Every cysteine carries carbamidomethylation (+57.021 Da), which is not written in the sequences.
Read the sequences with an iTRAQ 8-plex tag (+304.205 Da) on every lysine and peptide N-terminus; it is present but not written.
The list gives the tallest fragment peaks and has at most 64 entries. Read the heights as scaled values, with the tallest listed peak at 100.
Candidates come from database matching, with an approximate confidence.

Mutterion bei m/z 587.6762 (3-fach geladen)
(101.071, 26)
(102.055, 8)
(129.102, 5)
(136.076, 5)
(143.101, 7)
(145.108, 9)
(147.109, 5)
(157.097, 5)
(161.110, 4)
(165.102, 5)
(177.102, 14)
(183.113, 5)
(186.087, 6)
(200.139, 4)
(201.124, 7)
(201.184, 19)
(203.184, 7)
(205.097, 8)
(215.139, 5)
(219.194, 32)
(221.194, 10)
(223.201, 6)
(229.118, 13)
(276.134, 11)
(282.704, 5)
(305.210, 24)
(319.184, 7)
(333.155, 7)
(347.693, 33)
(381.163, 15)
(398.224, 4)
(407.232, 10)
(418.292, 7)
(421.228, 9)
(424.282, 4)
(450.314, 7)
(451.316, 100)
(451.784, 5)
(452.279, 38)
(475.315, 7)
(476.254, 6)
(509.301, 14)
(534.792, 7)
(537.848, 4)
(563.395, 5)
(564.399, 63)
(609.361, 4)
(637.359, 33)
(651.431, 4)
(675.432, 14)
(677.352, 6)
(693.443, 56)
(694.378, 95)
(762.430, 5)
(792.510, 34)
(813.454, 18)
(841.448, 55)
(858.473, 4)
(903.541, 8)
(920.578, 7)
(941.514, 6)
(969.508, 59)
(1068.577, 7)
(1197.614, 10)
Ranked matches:
* FGQGFQVELK: 0.99
Chemical formula: C68[13C]14H129N19[15N]2O21 | Precursor mass error: -0.8 ppm | Explained intensity: 73% | Bond coverage: 9 of 9 | Organism: Phaeodactylum tricornutum | Precursor neutral mass: 1760.007 Da
Marked peaks:
(101.071, 26) [immonium Q]
(102.055, 8) [immonium E]
(129.102, 5) [none]
(136.076, 5) [none]
(143.101, 7) [none]
(145.108, 9) [none]
(147.109, 5) [none]
(157.097, 5) [none]
(161.110, 4) [none]
(165.102, 5) [none]
(177.102, 14) [internal GF-CO]
(183.113, 5) [none]
(186.087, 6) [internal GQ]
(200.139, 4) [none]
(201.124, 7) [internal VE-CO]
(201.184, 19) [none]
(203.184, 7) [none]
(205.097, 8) [internal GF]
(215.139, 5) [none]
(219.194, 32) [none]
(221.194, 10) [none]
(223.201, 6) [none]
(229.118, 13) [internal VE]
(276.134, 11) [internal FQ]
(282.704, 5) [y(2)^2]
(305.210, 24) [intact tag]
(319.184, 7) [none]
(333.155, 7) [internal QGF]
(347.693, 33) [none]
(381.163, 15) [none]
(398.224, 4) [none]
(407.232, 10) [none]
(418.292, 7) [none]
(421.228, 9) [none]
(424.282, 4) [a(1)]
(450.314, 7) [none]
(451.316, 100) [y(1)]
(451.784, 5) [y(5)-H2O^2]
(452.279, 38) [b(1)]
(475.315, 7) [none]
(476.254, 6) [none]
(509.301, 14) [b(2)]
(534.792, 7) [none]
(537.848, 4) [none]
(563.395, 5) [none]
(564.399, 63) [y(2)]
(609.361, 4) [a(3)]
(637.359, 33) [b(3)]
(651.431, 4) [none]
(675.432, 14) [y(3)-H2O]
(677.352, 6) [b(4)-NH3]
(693.443, 56) [y(3)]
(694.378, 95) [b(4)]
(762.430, 5) [none]
(792.510, 34) [y(4)]
(813.454, 18) [a(5)]
(841.448, 55) [b(5)]
(858.473, 4) [none]
(903.541, 8) [y(5)-NH3]
(920.578, 7) [none]
(941.514, 6) [a(6)]
(969.508, 59) [b(6)]
(1068.577, 7) [b(7)]
(1197.614, 10) [b(8)]

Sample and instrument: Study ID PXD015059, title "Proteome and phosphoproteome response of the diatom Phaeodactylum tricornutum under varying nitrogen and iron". Species: Phaeodactylum tricornutum. Experimental condition: material: cells. Cleaved with trypsin. MS instrument: LTQ Orbitrap Velos.